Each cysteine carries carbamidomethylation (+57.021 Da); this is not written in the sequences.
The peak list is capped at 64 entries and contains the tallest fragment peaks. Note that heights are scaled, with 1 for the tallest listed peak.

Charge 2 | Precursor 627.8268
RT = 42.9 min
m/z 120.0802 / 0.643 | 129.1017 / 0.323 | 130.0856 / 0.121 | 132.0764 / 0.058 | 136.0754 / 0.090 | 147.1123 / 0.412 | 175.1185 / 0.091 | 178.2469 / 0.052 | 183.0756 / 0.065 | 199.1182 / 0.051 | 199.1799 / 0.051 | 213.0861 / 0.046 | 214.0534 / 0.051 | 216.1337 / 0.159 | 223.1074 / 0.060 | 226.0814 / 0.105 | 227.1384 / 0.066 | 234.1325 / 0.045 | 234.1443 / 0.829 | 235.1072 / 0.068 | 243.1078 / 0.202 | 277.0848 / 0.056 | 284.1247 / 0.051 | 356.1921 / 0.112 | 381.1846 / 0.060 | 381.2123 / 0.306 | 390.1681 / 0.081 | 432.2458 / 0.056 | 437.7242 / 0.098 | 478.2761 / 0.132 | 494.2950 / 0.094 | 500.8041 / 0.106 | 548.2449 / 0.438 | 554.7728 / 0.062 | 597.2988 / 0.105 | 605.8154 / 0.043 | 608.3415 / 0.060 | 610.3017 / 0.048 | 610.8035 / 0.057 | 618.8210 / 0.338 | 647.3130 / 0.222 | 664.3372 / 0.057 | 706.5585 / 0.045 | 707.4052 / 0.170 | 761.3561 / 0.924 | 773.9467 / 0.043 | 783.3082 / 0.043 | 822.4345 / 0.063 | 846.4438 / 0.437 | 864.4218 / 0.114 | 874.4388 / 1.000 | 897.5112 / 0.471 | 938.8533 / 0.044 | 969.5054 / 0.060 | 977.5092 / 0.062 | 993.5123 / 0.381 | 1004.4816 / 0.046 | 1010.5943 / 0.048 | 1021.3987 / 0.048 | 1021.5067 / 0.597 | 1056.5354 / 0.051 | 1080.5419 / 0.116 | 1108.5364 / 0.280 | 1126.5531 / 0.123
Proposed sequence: (ac)-RSFDVNLFSK
P(correct): 90%
Modifications: acetylation on the N-terminus
Precursor error: -1.1 ppm
Matched intensity: 74%
Backbone bonds with an ion: 9 of 9
Source protein: Large ribosomal subunit protein bL28 (rpmB, A0A2G8I208)
Location: 27-36
Measured neutral mass: 1253.639 Da
Peak labels:
- y_1, 147.1123
- y_2, 234.1443
- y_3, 381.2123
- y_4, 494.2950
- y_5, 608.3415
- y_6, 707.4052
- y_7, 822.4345
- y_8, 969.5054
- y_9, 1056.5354
- b_1, 199.1182
- b_4, 548.2449
- b_5, 647.3130
- b_6, 761.3561
- b_6++, 381.1846
- b_7, 874.4388
- b_7++, 437.7242
- b_8, 1021.5067
- b_9, 1108.5364
- b_9++, 554.7728
- y_1-H2O, 129.1017
- y_1-NH3, 130.0856
- y_2-H2O, 216.1337
- b_8-NH3, 1004.4816
- a_7, 846.4438
- a_8, 993.5123
- a_9, 1080.5419
- precursor-H2O++, 618.8210
- int(SF), 235.1072
- imm F, 120.0802

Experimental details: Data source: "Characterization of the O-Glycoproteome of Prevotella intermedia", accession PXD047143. Species: Prevotella intermedia ATCC 25611 = DSM 20706. Experimental condition: strain: ATCC 25611. Digestion enzyme: trypsin. What were the spectra measured on? Orbitrap Fusion Lumos.